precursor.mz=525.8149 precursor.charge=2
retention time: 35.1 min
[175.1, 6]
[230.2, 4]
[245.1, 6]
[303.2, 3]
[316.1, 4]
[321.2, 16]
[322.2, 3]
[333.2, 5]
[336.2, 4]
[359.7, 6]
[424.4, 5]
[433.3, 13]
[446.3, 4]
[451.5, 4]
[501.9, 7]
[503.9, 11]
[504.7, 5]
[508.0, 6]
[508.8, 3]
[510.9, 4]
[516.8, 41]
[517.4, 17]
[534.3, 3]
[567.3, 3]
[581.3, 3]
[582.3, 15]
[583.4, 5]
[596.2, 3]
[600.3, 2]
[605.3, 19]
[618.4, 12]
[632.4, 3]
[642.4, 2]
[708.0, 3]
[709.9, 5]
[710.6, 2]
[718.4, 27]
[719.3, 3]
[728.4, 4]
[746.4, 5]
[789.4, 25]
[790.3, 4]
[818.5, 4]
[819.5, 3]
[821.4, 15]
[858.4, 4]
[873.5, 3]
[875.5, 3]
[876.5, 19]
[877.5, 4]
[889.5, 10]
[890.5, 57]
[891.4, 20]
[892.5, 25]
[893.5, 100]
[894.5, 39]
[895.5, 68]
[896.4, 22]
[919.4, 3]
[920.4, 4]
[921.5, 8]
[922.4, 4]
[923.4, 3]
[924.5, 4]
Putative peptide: [TMTpro]-QTALASR
Probability: 0.99
Modifications: a TMTpro tag on the N-terminus | Molecular formula: C38[13C]7H80N12[15N]2O14 | Error: -0.1 ppm | Intensity explained: 26% | Backbone bonds with an ion: 6 of 6 | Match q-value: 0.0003 | Residues whose order the peaks leave open: none
Peak identities:
[175.1, 6] y1
[230.2, 4] ?
[245.1, 6] y2-NH3
[303.2, 3] ?
[316.1, 4] ?
[321.2, 16] ?
[322.2, 3] ?
[333.2, 5] y3
[336.2, 4] ?
[359.7, 6] ?
[424.4, 5] ?
[433.3, 13] b1
[446.3, 4] y4
[451.5, 4] ?
[501.9, 7] ?
[503.9, 11] ?
[504.7, 5] ?
[508.0, 6] ?
[508.8, 3] ?
[510.9, 4] ?
[516.8, 41] precursor-H2O²⁺
[517.4, 17] ?
[534.3, 3] b2
[567.3, 3] ?
[581.3, 3] ?
[582.3, 15] ?
[583.4, 5] ?
[596.2, 3] ?
[600.3, 2] y6-H2O
[605.3, 19] b3
[618.4, 12] y6
[632.4, 3] ?
[642.4, 2] ?
[708.0, 3] ?
[709.9, 5] ?
[710.6, 2] ?
[718.4, 27] b4
[719.3, 3] b4 13C
[728.4, 4] ?
[746.4, 5] ?
[789.4, 25] b5
[790.3, 4] b5 13C
[818.5, 4] ?
[819.5, 3] ?
[821.4, 15] ?
[858.4, 4] b6-H2O
[873.5, 3] ?
[875.5, 3] ?
[876.5, 19] b6
[877.5, 4] b6 13C
[889.5, 10] ?
[890.5, 57] ?
[891.4, 20] ?
[892.5, 25] ?
[893.5, 100] ?
[894.5, 39] ?
[895.5, 68] ?
[896.4, 22] ?
[919.4, 3] ?
[920.4, 4] ?
[921.5, 8] ?
[922.4, 4] ?
[923.4, 3] ?
[924.5, 4] ?

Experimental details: Sample origin: Homo sapiens. Biotin-labelled proteins captured on streptavidin magnetic beads, eluted by boiling, digested, TMT labelled, peptides fractionated; LC-MS/MS on Q Exactive Orbitrap. Sample details: strain: HEK293; material: streptavidin pulldown of cell lysate; extract: biotinylated proteins (BASU proximity labelling, streptavidin enrichment); mixed conditions: ZIKV sfRNA-BoxB or control RNA motif, Zika virus or mock infection. For digestion, trypsin was used. Fragmentation by CID; spectra measured on Q Exactive HF. Fragments were measured at unit resolution, so match them within 0.5 m/z.